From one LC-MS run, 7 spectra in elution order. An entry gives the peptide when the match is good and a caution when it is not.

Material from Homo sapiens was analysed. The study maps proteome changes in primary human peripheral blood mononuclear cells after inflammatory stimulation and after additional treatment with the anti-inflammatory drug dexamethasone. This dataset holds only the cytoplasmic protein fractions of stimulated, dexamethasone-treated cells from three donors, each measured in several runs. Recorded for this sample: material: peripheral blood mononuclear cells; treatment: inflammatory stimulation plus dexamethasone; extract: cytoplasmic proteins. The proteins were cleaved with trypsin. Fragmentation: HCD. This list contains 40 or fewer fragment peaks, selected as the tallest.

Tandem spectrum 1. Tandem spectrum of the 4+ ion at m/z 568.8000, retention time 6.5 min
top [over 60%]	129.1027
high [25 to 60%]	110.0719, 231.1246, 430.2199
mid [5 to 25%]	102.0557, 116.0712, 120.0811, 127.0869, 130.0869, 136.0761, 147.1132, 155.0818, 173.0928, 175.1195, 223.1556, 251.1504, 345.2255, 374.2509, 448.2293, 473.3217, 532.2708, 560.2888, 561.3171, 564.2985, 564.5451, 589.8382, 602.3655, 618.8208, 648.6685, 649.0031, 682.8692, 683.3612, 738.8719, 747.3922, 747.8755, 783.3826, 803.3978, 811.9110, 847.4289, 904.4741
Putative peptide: EAKHIAEEADRKYEEVARK (0.99)
Residues the ladder does not order: E1-K3, H4-I5, A9-D10, R11-E14, A17-R18
Peak assignments:
a1 102.0557
Imm-H 110.0719
y1-H2O 129.1027
y1-NH3 130.0869
Imm-Y 136.0761
y1 147.1132
a2 173.0928
internal HI-CO 223.1556
internal HI 251.1504
y3 374.2509
b4-H2O 448.2293
y4 473.3217
b5-H2O 561.3171
p-H2O(4+) 564.2985
p-NH3(4+) 564.5451
y9(2+) 589.8382
y5 602.3655
y16(3+) 648.6685
y16(3+) iso1 649.0031
y11(2+) 682.8692
y12-NH3(2+) 738.8719
y12(2+) 747.3922
y13-NH3(2+) 803.3978
y13(2+) 811.9110
y14(2+) 847.4289

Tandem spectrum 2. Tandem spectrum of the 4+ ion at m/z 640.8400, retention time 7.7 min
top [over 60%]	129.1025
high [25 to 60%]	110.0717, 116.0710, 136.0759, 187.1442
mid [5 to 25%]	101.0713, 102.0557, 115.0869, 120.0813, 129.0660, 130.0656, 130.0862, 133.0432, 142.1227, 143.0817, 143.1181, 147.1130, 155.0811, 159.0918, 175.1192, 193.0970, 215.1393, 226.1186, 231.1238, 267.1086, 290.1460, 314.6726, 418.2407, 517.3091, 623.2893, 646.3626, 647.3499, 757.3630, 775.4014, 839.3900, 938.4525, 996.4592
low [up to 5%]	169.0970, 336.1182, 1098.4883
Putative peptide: KKLTGIKHELQANC[+57.0215]YEEVKDR picked at isotope +1 (0.90)
Taxon: Homo sapiens
Residues the ladder does not order: L3-N13
Peak assignments:
Imm-Q 101.0713
Imm-E 102.0557
Imm-H 110.0717
b2(2+) 129.1025
Imm-C(cam) 133.0432
Imm-Y 136.0759
y1 175.1192
internal LT-CO 187.1442
internal LT 215.1393
internal HE 267.1086
y2 290.1460
y5-H2O(2+) 314.6726
y3 418.2407
y4 517.3091
y6 775.4014
y7 938.4525
y8 1098.4883

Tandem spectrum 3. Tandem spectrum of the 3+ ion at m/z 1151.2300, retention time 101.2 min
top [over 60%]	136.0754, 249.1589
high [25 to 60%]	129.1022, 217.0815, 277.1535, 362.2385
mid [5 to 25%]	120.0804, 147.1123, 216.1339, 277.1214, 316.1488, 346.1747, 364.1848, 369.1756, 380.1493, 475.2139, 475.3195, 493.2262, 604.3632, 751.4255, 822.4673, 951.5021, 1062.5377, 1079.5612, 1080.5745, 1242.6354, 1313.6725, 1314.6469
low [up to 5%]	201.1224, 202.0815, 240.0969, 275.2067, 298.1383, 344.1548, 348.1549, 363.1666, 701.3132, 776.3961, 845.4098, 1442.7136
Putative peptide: YLSEVASGDNKQTTVSNSQQAYQEAFEISKK picked at isotope +1 (0.85)
Taxon: Homo sapiens
Residues the ladder does not order: Y1-L2, V5-Q20
Peak assignments:
Imm-F 120.0804
y1-H2O 129.1022
Imm-Y 136.0754
y1 147.1123
internal LS 201.1224
internal SN 202.0815
internal SK 216.1339
internal SE 217.0815
a2 249.1589
y2 275.2067
b2 277.1535
internal SEV-H2O 298.1383
internal SEV 316.1488
internal SQQ 344.1548
b3-H2O 346.1747
internal EAF 348.1549
y3 362.2385
internal QAY 363.1666
b3 364.1848
b4-H2O 475.2139
y4 475.3195
b4 493.2262
y5 604.3632
y6 751.4255
y13-H2O(2+) 776.3961
y7 822.4673
y8 951.5021
y9-NH3 1062.5377
y9 1079.5612
y10 1242.6354
y11 1313.6725

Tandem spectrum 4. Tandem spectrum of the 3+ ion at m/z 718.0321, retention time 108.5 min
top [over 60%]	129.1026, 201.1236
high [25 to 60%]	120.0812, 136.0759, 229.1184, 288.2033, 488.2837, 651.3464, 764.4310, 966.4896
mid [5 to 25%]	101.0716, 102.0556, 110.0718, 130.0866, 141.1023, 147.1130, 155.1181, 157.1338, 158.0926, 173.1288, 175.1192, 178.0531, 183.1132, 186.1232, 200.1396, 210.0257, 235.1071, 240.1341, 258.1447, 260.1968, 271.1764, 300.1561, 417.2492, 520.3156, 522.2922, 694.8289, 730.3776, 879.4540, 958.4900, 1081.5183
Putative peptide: N[+0.9840]LAKGKEESLDSDLYAELR (0.99)
Taxon: Homo sapiens
Residues the ladder does not order: N1-L2, K4-S9
Peak assignments:
Imm-E 102.0556
Imm-Y 136.0759
y1-NH3 158.0926
y1 175.1192
internal KG 186.1232
internal AK 200.1396
a2 201.1236
b2 229.1184
internal YA 235.1071
internal KE-H2O 240.1341
internal KE 258.1447
y2-NH3 271.1764
y2 288.2033
b3 300.1561
y3 417.2492
y4 488.2837
y5 651.3464
b13(2+) 694.8289
y6 764.4310
y7 879.4540
b9 958.4900
y8 966.4896
y9 1081.5183

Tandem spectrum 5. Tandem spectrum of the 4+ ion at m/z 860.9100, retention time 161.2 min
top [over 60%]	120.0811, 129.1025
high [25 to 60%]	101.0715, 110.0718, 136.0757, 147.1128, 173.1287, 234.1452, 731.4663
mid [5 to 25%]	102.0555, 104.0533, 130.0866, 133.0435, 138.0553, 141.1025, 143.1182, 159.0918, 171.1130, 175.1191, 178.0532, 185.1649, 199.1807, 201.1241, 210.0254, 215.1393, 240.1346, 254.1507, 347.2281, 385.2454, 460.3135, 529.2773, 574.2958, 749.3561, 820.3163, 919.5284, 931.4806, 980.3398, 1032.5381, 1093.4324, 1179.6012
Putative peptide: KEAESC[+57.0215]DC[+57.0215]LQGFQ[+0.9840]LTHSLGGGTGSGMGTLLLSK (0.25) / KEAESC[+57.0215]DC[+57.0215]LQ[+0.9840]GFQLTHSLGGGTGSGMGTLLLSK (0.20) / KEAESC[+57.0215]DC[+57.0215]LQ[+0.9840]GFQLTHSLGGGTGSGMGTLLISK (0.20) / KEAESC[+57.0215]DC[+57.0215]LQGFQLTHSLGGGTGSGMGTLLLSK picked at isotope +1 (0.20)
Peak assignments for the first candidate:
Imm-Q 101.0715
Imm-E 102.0555
Imm-M 104.0533
Imm-H 110.0718
Imm-F 120.0811
y1-H2O 129.1025
y1-NH3 130.0866
Imm-C(cam) 133.0435
internal LG-CO 143.1182
y1 147.1128
internal LG 171.1130
internal SL-CO 173.1287
internal SL 201.1241
internal LT 215.1393
y2 234.1452
b2-H2O 240.1346
y3 347.2281
internal GTLL 385.2454
y4 460.3135
y7 731.4663
b7 820.3163
y9 919.5284
b8 980.3398
b9 1093.4324

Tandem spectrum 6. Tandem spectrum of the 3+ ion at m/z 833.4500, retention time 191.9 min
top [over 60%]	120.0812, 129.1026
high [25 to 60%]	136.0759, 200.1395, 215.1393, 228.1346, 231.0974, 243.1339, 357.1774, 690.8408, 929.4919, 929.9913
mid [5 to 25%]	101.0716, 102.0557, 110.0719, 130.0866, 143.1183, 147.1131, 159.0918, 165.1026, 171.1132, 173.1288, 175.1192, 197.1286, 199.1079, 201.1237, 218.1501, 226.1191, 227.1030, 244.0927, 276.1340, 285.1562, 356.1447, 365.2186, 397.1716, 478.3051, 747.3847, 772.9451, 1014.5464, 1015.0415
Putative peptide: LENLGIPEEELLRQQQELFAK picked at isotope +1 (0.90)
Taxon: Homo sapiens
Residues the ladder does not order: L1-E2, G5-I6, P7-E17
Peak assignments:
Imm-Q 101.0716
Imm-E 102.0557
Imm-F 120.0812
y1-H2O 129.1026
y1-NH3 130.0866
internal LG-CO 143.1183
y1 147.1131
internal LG 171.1132
internal PE-CO 199.1079
y2-H2O 200.1395
y2-NH3 201.1237
a2 215.1393
y2 218.1501
internal PE 227.1030
internal NL 228.1346
b2 243.1339
internal EN 244.0927
internal NLG 285.1562
internal PEE 356.1447
b3 357.1774
y3 365.2186
y4 478.3051
y15(2+) 929.4919
y15(2+) iso1 929.9913
y17(2+) 1014.5464
y17(2+) iso1 1015.0415

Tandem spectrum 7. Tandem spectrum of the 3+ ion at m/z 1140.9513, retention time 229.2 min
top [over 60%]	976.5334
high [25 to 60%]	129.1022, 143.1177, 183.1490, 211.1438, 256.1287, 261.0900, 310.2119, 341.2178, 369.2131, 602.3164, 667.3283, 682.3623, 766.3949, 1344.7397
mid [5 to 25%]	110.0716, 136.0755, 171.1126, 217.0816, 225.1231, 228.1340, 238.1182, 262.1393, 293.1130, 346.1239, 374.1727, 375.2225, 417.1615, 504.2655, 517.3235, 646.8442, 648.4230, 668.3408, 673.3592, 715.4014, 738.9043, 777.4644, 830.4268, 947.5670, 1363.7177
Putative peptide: GIVKHLEGLSEEAIMELNLPTGIPIVYELDK (0.90)
Taxon: Homo sapiens
Residues the ladder does not order: G1-I2, V3-L6, G8-L9, S10-E12, M15-L19, P20-I23, P24-I25, D30-K31
Peak assignments:
Imm-H 110.0716
y1-H2O 129.1022
Imm-Y 136.0755
a2 143.1177
b2 171.1126
internal LP-CO 183.1490
internal LP 211.1438
internal SE 217.0816
internal LN 228.1340
internal PTG-H2O 238.1182
internal PTG 256.1287
internal ME 261.0900
y2 262.1393
internal YE 293.1130
internal PIV 310.2119
internal LNL 341.2178
internal SEE 346.1239
internal LPTG 369.2131
internal IME 374.1727
y3 375.2225
internal SEEA 417.1615
y4 504.2655
b5-H2O 517.3235
internal PIVYE 602.3164
b12(2+) 646.8442
b6 648.4230
y5 667.3283
b13-H2O(2+) 673.3592
b13(2+) 682.3623
internal PIVYEL 715.4014
b14(2+) 738.9043
y6 766.3949
b7 777.4644
b9 947.5670
y8 976.5334
y12 1344.7397
b13 1363.7177